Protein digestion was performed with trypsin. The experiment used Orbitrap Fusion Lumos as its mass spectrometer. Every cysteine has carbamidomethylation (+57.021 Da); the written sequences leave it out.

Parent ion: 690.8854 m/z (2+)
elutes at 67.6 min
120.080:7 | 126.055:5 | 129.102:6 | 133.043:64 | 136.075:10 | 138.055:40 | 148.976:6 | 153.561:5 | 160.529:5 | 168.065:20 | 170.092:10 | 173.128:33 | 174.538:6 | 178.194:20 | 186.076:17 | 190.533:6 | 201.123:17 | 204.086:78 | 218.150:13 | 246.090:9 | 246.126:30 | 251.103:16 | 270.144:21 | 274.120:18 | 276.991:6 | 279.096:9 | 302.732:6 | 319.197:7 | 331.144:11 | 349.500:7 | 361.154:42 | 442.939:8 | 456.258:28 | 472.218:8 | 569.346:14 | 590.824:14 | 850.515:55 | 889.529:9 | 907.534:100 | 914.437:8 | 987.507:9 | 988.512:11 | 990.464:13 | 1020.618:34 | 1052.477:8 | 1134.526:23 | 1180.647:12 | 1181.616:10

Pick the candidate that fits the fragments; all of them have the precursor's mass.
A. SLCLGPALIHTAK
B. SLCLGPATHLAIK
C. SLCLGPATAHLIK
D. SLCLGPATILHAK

Option A, SLCLGPALIHTAK.

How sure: confident, 99%
Fragment assignments: 129.102: y1-H2O | 133.043: imm(C(cam)) | 173.128: a2 | 201.123: b2 | 218.150: y2 | 246.126: int LC-CO | 274.120: int LC | 319.197: y3 | 331.144: int CLG | 361.154: b3 | 456.258: y4 | 590.824: y11(2+) | 850.515: y8 | 889.529: y9-H2O | 907.534: y9 | 1020.618: y10 | 1180.647: y11